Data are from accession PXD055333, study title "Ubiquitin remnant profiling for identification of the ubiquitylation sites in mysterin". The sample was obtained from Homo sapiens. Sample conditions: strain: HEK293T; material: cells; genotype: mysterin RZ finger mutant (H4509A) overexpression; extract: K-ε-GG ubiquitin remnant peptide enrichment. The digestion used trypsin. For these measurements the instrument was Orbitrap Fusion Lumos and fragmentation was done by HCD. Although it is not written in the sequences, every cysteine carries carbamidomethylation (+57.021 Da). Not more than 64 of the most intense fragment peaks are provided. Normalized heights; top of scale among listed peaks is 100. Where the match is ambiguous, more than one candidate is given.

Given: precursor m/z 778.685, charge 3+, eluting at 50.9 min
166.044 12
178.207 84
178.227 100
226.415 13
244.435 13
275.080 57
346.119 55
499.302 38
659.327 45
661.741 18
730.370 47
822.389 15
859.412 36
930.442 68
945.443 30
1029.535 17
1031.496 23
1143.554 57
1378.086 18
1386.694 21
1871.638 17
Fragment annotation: 499.30 (y(4)) | 659.33 (y(5)) | 730.37 (y(6)) | 859.41 (y(7)) | 930.44 (y(8)) | 1029.54 (y(9)) | 1143.55 (y(11)) | 945.44 (y(17)++) | 275.08 (b(2)) | 346.12 (b(3))
Candidate: NCAVSCAGEK[+114.0429]GGVAEACPNIR (99%)
Molecular formula: C91H152N32O34S3
Calculated monoisotopic mass: 2333.0311 Da
Share of listed intensity explained: 57%
Cleavages seen: 10 of 20
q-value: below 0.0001
Protein match: Tubulin-specific chaperone E (TBCE, Q15813)
Organism: Homo sapiens
Observed mass: 2333.033 Da
Order not shown by the fragments: N1-C2, S5-K10, P18-R21